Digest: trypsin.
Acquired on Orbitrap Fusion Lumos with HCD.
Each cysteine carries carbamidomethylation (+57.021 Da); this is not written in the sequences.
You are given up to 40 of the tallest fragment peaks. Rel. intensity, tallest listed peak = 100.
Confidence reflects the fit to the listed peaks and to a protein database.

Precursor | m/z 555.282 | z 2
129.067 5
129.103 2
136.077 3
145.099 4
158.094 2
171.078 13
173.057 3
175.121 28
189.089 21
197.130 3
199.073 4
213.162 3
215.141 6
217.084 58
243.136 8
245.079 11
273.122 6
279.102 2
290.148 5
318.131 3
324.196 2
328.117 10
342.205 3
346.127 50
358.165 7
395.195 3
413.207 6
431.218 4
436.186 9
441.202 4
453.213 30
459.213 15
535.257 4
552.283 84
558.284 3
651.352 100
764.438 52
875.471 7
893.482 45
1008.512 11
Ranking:
1. TDELVVYDR (confident, 99%)
Modified residues: none; Bond coverage: 8 of 8; Measured neutral mass: 1108.549 Da
Peaks accounted for:
129.067 5 ?
129.103 2 ?
136.077 3 imm Y
145.099 4 ?
158.094 2 y1-NH3
171.078 13 ?
173.057 3 ?
175.121 28 y1
189.089 21 a2
197.130 3 ?
199.073 4 b2-H2O
213.162 3 LV internal
215.141 6 EL-CO internal
217.084 58 b2
243.136 8 EL internal
245.079 11 DE internal
273.122 6 y2-NH3
279.102 2 YD internal
290.148 5 y2
318.131 3 a3
324.196 2 ELV-H2O internal
328.117 10 b3-H2O
342.205 3 ELV internal
346.127 50 b3
358.165 7 DEL internal
395.195 3 ?
413.207 6 ?
431.218 4 a4
436.186 9 y3-NH3
441.202 4 b4-H2O
453.213 30 y3
459.213 15 b4
535.257 4 y4-NH3
552.283 84 y4
558.284 3 b5
651.352 100 y5
764.438 52 y6
875.471 7 y7-H2O
893.482 45 y7
1008.512 11 y8